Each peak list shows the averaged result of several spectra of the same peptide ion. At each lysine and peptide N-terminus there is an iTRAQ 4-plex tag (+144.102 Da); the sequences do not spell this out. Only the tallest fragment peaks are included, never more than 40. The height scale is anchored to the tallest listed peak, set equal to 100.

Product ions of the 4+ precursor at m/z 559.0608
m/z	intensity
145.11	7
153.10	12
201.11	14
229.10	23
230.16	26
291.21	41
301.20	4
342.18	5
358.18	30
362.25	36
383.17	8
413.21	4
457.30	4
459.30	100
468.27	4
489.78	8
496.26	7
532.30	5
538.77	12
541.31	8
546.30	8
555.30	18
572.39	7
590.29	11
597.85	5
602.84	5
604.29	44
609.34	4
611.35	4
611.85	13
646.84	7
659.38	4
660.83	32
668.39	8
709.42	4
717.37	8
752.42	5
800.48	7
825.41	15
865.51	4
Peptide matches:
1) GSS[+79.9663]PKPPGMILPMIPAK (80%)
2) GS[+79.9663]SPKPPGMILPMIPAK (20%)
Too few site-determining ions to place the modification firmly.
From protein: SH3 and PX domain-containing protein 2B (Sh3pxd2b, A2AAY5)
Assignments (best match):
  145.11 whole tag
  201.11 int(PM-CO)
  229.10 int(PM)
  230.16 y3^2
  291.21 y1
  342.18 int(LPM)
  358.18 b3-H3PO4
  362.25 y2
  383.17 int(PPGM)
  413.21 b5^2
  459.30 y3
  489.78 b8-H3PO4^2
  496.26 int(PPGMI)
  538.77 b8^2
  555.30 b9-H3PO4^2
  572.39 y4
  604.29 b9^2
  609.34 int(PPGMIL)
  611.85 b10-H3PO4^2
  660.83 b10^2
  668.39 b11-H3PO4^2
  717.37 b11^2
  752.42 int(PKPPGM)
  800.48 y6
  825.41 b5

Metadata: Material from Mus musculus was analysed. Fragmentation mode: HCD.